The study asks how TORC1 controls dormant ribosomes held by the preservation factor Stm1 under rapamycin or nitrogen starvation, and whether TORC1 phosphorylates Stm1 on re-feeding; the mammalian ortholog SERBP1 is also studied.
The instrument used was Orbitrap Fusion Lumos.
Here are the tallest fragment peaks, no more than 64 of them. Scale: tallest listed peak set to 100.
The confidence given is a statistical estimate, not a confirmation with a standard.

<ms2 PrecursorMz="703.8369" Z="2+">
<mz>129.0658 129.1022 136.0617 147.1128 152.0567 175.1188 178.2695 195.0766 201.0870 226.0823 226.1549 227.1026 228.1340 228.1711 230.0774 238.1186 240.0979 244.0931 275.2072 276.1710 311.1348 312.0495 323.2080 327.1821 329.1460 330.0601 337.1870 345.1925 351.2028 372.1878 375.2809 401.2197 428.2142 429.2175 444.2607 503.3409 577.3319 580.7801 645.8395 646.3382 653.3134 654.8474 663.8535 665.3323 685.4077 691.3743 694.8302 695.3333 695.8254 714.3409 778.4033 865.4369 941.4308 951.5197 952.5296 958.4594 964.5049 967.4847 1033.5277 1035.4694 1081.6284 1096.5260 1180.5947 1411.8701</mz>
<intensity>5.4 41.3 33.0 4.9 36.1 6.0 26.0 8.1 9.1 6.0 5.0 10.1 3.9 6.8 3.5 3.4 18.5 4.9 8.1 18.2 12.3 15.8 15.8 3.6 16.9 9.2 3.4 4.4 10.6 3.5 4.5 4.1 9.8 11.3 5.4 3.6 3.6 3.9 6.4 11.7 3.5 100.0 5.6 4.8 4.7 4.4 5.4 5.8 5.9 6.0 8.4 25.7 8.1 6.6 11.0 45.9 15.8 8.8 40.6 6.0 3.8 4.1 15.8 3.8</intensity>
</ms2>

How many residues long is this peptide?
The peptide is 12 residues long.

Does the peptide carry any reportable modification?
Yes. Modification(s): phosphorylation on S3.

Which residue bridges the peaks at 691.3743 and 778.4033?
Measured gap 87.0290 versus residue mass 87.0320: a match to serine (S).

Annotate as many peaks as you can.
175.1188 is y1 +R, 577.3319 is y5, 691.3743 is y6 +N, 778.4033 is y7 +S, 865.4369 is y8 +S, 964.5049 is y9 +V, 276.1710 is b2 +KF, 337.1870 is y6-H2O^2, 1180.5947 is y11-H3PO4, 345.1925 is b3-H3PO4, 444.2607 is b4-H3PO4, 1033.5277 is b10-H3PO4, 654.8474 is precursor-H3PO4^2, 694.8302 is precursor-H2O^2, 695.3333 is precursor-H2O^2 iso1, 695.8254 is precursor-H2O^2 iso2

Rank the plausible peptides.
{"KFS(+79.97)VSSNLTSTR": "99%"}

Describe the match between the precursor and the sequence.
-0.7 ppm, based on a calculated m/z of 703.8374.

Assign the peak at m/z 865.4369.
m/z 865.4369 is labelled y8, which refers to the last 8 residues (SSNLTSTR), charge 1+.

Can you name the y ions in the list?
y1, y5, y6, y7, y8 and y9.